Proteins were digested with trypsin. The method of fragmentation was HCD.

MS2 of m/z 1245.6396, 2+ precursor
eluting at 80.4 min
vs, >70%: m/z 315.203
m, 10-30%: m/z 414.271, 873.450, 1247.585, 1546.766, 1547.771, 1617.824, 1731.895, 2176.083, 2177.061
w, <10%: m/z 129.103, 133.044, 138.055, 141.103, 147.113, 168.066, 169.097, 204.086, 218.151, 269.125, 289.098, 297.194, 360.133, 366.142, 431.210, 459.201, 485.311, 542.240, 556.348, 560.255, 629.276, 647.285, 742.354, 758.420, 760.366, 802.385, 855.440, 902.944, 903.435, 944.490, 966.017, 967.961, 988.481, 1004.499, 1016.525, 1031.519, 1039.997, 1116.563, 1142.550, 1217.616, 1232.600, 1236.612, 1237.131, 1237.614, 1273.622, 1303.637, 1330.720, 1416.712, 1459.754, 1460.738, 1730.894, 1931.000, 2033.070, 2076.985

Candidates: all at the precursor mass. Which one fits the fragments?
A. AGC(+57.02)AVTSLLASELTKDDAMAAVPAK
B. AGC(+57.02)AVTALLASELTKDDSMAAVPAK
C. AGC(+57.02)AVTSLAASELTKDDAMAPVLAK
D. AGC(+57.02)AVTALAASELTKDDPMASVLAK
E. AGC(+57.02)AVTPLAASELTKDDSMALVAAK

Which one? A, AGC(+57.02)AVTSLLASELTKDDAMAAVPAK. b and y ion matches: 31 for A, 16 for B, 13 for C, 9 for D and 9 for E.

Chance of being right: 0.99
Annotated peaks:
129.103 → y1-H2O
133.044 → imm(C(cam))
141.103 → internal-PA-CO
147.113 → y1
169.097 → internal-PA
218.151 → y2
289.098 → b3
297.194 → y3-H2O
315.203 → y3
360.133 → b4
414.271 → y4
431.210 → a5
459.201 → b5
485.311 → y5
542.240 → b6-H2O
556.348 → y6
560.255 → b6
629.276 → b7-H2O
647.285 → b7
742.354 → b8-H2O
758.420 → y8
760.366 → b8
855.440 → b9-H2O
873.450 → b9
944.490 → b10
966.017 → y19 2+
967.961 → b19 2+
988.481 → y10
1016.525 → y20 2+
1031.519 → b11
1116.563 → y11
1142.550 → b12-H2O
1217.616 → y12
1236.612 → parent-H2O 2+
1237.131 → parent-NH3 2+
1273.622 → b13
1330.720 → y13
1459.754 → y14
1546.766 → y15
1547.771 → y15 isotope
1617.824 → b16
1730.894 → y17
1731.895 → y17 isotope
1931.000 → y19
2076.985 → b21
2176.083 → b22